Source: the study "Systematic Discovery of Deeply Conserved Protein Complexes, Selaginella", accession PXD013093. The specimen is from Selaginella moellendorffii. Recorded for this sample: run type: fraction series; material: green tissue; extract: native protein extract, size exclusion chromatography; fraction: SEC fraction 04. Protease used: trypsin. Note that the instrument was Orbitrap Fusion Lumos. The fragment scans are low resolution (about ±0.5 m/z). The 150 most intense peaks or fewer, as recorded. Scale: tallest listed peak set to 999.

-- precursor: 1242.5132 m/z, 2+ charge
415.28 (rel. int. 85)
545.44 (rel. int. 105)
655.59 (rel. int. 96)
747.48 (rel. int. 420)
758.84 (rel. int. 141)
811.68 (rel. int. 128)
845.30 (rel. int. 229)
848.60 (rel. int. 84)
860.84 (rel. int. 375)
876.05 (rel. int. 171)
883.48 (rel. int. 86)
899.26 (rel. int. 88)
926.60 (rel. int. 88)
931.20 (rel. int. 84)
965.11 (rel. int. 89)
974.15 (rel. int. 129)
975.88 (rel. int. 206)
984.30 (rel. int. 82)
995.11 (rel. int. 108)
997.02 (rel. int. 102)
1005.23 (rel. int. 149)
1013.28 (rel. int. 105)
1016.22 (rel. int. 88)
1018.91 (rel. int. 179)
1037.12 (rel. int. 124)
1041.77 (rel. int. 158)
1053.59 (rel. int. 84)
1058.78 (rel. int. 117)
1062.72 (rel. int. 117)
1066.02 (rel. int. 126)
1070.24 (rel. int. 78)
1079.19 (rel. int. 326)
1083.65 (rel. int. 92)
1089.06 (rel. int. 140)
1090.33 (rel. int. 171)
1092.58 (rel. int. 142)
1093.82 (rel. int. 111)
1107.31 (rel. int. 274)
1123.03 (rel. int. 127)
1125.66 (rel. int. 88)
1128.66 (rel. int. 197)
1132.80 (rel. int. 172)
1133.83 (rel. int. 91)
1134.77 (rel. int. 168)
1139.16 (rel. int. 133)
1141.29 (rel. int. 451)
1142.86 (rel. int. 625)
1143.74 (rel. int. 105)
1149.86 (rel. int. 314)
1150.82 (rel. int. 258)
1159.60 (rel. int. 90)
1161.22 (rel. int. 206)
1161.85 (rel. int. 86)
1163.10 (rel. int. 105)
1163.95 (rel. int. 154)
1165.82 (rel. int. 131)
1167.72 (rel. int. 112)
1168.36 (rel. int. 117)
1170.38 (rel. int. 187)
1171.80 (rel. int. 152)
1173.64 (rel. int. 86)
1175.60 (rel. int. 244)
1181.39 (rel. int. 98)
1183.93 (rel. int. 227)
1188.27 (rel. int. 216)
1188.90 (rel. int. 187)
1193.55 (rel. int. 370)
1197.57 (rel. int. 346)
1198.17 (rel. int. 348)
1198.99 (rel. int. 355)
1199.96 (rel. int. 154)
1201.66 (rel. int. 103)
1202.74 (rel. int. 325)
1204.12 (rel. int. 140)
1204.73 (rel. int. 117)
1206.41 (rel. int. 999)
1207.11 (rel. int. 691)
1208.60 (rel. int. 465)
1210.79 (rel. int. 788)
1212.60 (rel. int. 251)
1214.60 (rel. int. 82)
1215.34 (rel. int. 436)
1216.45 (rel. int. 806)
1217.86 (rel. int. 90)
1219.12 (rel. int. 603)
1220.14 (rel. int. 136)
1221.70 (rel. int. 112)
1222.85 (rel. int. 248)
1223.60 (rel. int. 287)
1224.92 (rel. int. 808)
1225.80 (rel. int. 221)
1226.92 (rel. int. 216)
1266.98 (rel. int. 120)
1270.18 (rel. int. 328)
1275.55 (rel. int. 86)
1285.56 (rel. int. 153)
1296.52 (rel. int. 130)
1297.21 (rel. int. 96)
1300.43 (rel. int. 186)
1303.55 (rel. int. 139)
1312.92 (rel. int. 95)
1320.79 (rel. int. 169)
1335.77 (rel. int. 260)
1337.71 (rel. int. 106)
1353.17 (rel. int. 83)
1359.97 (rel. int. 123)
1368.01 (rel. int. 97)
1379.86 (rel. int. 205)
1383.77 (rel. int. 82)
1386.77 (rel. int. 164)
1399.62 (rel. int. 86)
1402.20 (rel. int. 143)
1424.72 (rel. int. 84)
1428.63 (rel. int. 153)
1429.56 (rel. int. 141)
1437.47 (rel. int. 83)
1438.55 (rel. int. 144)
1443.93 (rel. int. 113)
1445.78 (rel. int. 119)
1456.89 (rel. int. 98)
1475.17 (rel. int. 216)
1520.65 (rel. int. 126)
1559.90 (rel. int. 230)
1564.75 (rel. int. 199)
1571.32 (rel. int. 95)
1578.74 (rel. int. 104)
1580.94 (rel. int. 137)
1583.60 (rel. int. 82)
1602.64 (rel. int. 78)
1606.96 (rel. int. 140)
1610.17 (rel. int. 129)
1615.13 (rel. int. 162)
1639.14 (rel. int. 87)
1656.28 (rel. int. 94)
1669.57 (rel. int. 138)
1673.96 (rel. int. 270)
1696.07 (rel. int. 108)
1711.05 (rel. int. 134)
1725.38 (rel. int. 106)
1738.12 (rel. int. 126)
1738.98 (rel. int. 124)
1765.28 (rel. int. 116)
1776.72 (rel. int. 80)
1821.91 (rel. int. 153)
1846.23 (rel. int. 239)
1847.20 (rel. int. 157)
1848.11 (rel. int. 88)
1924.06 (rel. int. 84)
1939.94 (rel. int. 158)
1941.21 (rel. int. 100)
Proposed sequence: SLAGYM(ox)GDDDM(ox)FSSDLSDEQLR (0.99)
PTMs: oxidation on M6 and oxidation on M11; Error: +0.6 ppm; Matched intensity: 15%; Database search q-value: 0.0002; Protein's organism: Selaginella moellendorffii; Residues the ladder does not order: S1-L2, G4-D8, M11-F12, S17-D18, E19-R22
Ions assigned:
545.44,y4+
747.48,y6+
811.68,b8+
860.84,y7+
926.60,b9+
975.88,y8+
1041.77,b10+
1062.72,y9+
1107.31,y19++
1132.80,y10-NH3+
1133.83,y10-NH3+ isotope
1142.86,y20++
1149.86,y10+
1150.82,y10+ isotope
1335.77,b12+
1443.93,y12+
1673.96,y14+
1939.94,b18+